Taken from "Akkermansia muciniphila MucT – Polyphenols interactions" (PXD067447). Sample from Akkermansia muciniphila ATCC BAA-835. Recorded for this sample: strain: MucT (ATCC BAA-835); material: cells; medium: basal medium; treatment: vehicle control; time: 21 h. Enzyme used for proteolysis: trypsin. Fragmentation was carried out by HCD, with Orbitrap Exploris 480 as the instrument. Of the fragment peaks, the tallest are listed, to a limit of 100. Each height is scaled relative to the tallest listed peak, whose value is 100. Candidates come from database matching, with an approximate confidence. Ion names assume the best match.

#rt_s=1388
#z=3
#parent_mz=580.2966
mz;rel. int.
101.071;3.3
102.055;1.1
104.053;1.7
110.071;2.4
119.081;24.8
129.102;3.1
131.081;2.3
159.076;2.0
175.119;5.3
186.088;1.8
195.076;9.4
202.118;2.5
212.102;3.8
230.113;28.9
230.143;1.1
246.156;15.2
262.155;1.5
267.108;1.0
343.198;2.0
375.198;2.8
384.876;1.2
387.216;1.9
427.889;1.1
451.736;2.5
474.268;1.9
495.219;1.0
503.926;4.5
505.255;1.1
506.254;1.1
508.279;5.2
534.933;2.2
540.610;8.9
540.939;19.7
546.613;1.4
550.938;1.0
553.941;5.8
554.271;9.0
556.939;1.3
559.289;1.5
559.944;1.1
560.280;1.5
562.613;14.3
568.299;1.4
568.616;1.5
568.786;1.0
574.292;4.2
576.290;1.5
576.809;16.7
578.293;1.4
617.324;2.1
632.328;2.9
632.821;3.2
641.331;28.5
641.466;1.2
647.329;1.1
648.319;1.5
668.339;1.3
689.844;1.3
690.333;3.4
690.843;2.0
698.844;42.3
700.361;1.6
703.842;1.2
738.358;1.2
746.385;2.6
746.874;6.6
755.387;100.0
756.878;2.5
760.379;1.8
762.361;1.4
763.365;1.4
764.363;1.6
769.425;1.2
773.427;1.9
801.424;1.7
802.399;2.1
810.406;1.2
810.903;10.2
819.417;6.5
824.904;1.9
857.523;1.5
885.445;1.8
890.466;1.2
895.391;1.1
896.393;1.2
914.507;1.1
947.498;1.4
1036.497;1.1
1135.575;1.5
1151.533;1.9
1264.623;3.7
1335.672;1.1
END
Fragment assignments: imm(Q) at 101.071 | imm(E) at 102.055 | imm(H) at 110.071 | y1+ at 175.119 | a2+ at 202.118 | b2-H2O+ at 212.102 | b2+ at 230.113 | y2+ at 246.156 | int. EH at 267.108 | b3+ at 343.198 | y3+ at 375.198 | y6++ at 387.216 | y7++ at 451.736 | int. LDEH at 495.219 | y12+++ at 503.926 | y8++ at 508.279 | y13+++ at 546.613 | y9-NH3++ at 568.299 | precursor-H2O+++ at 574.292 | y9++ at 576.809 | y5+ at 617.324 | y10-H2O++ at 632.328 | y10-NH3++ at 632.821 | y10++ at 641.331 | y11-H2O++ at 689.844 | y11-NH3++ at 690.333 | y11++ at 698.844 | b12-H2O++ at 738.358 | y12-H2O++ at 746.385 | y12-NH3++ at 746.874 | y12++ at 755.387 | y6+ at 773.427 | y13-H2O++ at 810.406 | y13-NH3++ at 810.903 | y13++ at 819.417 | y7-NH3+ at 885.445 | y9-NH3+ at 1135.575 | y10-NH3+ at 1264.623
Proposed peptide: TQLDEHLERLEEAR, probability 99%
Modified residues: none
Matched intensity: 67%
Protein: Threonine--tRNA ligase (thrS, B2UMJ4)
Residues: 187-200
Apparently also in the isolation window: SAQKVQAEMDAAMQAR/3 at m/z 578.95, with b2+ at 159.076 | y4+ at 505.255 | y5+ at 576.290 | y6+ at 647.329 | y7+ at 762.361